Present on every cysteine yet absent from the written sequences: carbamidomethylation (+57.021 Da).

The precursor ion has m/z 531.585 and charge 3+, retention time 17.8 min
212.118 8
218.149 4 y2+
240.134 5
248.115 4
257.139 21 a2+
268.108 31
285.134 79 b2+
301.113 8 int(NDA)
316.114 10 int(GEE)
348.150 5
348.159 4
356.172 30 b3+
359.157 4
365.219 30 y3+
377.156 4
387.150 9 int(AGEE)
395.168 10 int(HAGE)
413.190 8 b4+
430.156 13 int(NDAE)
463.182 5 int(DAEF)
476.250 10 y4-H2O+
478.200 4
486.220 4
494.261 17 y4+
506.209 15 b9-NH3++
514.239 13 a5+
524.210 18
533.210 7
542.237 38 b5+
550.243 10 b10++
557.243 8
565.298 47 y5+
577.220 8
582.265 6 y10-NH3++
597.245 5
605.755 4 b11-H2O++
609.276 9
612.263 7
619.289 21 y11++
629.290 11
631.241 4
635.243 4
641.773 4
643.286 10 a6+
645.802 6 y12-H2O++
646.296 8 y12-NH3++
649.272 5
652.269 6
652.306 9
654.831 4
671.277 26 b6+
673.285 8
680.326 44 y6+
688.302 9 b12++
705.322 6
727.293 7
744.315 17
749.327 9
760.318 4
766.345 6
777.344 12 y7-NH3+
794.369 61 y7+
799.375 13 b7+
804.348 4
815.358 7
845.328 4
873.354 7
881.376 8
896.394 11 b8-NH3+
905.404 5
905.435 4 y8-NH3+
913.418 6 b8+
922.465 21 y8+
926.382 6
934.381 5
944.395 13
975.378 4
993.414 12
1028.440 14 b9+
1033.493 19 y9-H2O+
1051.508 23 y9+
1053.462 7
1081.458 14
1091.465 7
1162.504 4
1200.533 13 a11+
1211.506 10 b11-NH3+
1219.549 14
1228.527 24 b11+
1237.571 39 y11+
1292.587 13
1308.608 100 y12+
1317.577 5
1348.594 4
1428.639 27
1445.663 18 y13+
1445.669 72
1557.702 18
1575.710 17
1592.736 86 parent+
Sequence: FHAGEEKNDAEFAK, secure
Cleavages seen: 12 of 13 | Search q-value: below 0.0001 | From protein: Phosphoglycerate kinase (pgk, B8H4J9) | Residues: 119-132 | Species: Caulobacter vibrioides | Observed mass: 1591.733 Da | Stretches of unproven order: A13-K14

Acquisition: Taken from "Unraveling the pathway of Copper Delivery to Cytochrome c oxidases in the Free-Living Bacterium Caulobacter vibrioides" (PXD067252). The material is from Caulobacter vibrioides NA1000. Recorded for this sample: strain: NA1000; material: whole cells. The proteins underwent trypsin digestion. Spectra were acquired on timsTOF Pro.